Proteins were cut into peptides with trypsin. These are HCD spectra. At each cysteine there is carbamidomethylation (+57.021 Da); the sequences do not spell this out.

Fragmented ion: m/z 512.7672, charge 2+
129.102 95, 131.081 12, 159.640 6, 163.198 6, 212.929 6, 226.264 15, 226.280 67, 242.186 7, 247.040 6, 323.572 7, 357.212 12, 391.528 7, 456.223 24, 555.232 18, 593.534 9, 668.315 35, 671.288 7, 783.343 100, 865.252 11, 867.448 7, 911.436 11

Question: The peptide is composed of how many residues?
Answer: 8 residues.

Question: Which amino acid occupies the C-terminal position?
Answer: Arginine, written R.

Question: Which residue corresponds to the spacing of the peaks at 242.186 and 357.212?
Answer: Measured gap 115.026 versus residue mass 115.027: a match to aspartate (D).

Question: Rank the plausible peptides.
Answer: LKDIGCYR
Match confidence: 99%
Runners-up: none found

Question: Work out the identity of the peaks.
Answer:
783.34 y6
668.32 y5
456.22 y7++
555.23 y4
357.21 b3
911.44 y7
242.19 b2

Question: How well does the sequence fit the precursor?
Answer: Taking 512.7659 as the calculated m/z, the error equals +2.6 ppm.